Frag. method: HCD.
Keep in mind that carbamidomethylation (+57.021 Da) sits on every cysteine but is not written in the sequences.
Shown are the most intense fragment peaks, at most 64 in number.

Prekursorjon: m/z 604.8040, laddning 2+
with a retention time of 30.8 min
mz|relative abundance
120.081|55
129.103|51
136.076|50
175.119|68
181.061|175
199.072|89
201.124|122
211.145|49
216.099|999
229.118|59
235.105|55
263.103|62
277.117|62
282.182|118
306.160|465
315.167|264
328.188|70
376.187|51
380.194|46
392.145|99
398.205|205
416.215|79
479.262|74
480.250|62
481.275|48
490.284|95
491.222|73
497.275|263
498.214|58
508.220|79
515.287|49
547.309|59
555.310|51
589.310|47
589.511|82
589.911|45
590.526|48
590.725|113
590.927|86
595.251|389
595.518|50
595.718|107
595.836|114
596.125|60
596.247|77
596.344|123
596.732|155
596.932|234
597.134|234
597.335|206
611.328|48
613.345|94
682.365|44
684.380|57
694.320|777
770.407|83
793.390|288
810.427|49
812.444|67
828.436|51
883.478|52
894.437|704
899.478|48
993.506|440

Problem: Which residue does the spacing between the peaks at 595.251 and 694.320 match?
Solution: For a gap of 99.069, the match is valine (V), with residue mass 99.068.

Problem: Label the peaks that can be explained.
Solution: 175.119: y1 +R, 306.160: y2 +M, 508.220: y4 +SD, 595.251: y5 +S, 694.320: y6 +V, 793.390: y7 +V, 894.437: y8 +T, 993.506: y9 +V, 216.099: b2 +SQ, 315.167: b3 +V, 416.215: b4 +T, 515.287: b5 +V, 199.072: b2-NH3, 398.205: b4-H2O, 497.275: b5-H2O, 596.344: b6-H2O, 770.407: b8-H2O, 201.124: internal VT

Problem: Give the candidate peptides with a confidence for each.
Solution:
  SQVTVVSSDMR: very strong

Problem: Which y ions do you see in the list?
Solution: y1, y2, y4, y5, y6, y7, y8 and y9.